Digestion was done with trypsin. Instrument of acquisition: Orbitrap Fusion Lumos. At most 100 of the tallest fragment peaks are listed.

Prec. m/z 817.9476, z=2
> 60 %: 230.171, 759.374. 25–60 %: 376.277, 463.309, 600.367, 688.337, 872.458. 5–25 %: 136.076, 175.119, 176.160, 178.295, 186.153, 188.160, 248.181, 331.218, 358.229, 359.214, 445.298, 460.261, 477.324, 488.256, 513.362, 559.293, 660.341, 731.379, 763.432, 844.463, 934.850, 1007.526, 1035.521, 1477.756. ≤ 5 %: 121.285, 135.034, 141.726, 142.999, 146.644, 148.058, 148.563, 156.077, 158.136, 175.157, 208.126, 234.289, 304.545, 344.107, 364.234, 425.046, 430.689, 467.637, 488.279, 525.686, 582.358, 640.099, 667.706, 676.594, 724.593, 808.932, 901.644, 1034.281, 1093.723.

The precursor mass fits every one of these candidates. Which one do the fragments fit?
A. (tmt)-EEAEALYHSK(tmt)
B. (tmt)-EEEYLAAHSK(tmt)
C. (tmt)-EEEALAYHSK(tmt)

A ((tmt)-EEAEALYHSK(tmt)). b and y ions with a match: 11 for A, 6 for B and 9 for C.

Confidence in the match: 99%
Peak labels: [(230.171, "intact tag"), (759.374, "b5"), (872.458, "b6"), (376.277, "y1"), (463.309, "y2"), (688.337, "b4"), (600.367, "y3"), (488.256, "b2"), (359.214, "b1"), (1035.521, "b7"), (763.432, "y4"), (559.293, "b3"), (660.341, "a4"), (460.261, "a2"), (331.218, "a1"), (731.379, "a5"), (136.076, "immonium Y"), (1007.526, "a7"), (844.463, "a6"), (445.298, "y2-18"), (808.932, "parent-18^2+"), (582.358, "y3-18")]